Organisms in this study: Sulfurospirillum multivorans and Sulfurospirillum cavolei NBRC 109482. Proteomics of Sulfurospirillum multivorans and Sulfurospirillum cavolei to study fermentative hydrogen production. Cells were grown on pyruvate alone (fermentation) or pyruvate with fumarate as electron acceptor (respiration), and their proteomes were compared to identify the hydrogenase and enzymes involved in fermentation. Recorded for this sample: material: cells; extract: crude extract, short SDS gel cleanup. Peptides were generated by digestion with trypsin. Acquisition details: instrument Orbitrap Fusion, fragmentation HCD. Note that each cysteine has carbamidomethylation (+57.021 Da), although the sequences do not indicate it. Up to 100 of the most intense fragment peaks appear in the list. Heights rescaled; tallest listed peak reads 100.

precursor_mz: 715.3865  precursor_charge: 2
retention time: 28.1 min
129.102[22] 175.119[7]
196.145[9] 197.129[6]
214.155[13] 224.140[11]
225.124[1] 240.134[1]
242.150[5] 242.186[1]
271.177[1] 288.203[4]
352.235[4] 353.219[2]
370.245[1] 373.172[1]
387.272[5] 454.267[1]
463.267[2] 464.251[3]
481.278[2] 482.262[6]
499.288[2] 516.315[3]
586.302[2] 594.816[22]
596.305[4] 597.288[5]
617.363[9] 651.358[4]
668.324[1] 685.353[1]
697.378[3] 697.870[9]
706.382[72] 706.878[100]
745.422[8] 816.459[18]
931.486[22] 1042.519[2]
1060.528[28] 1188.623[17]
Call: QLKEDAQTEVLR, secure
Modified residues: none | Formula: C60H104N18O22 | Precursor error: +0.8 ppm | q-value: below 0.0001 | Source protein: Trigger factor (tig, A0AA86APX4) | Protein positions: 61-72 | Protein's organism: Sulfurospirillum multivorans | Observed mass: 1428.758 Da | Residues whose order the peaks leave open: none
Peak labels:
mz,ion
175.12,y1
214.16,a2
224.14,b2-H2O
225.12,b2-NH3
242.15,b2
242.19,int. LK
271.18,y2-NH3
288.20,y2
352.24,b3-H2O
353.22,b3-NH3
370.25,b3
373.17,int. KED
387.27,y3
481.28,b4-H2O
482.26,b4-NH3
499.29,b4
516.32,y4
586.30,y10-NH3^2
594.82,y10^2
596.31,b5-H2O
597.29,b5-NH3
617.36,y5
651.36,y11^2
668.32,b6-NH3
685.35,b6
706.38,precursor-H2O^2
706.88,precursor-NH3^2
745.42,y6
816.46,y7
931.49,y8
1042.52,y9-H2O
1060.53,y9
1188.62,y10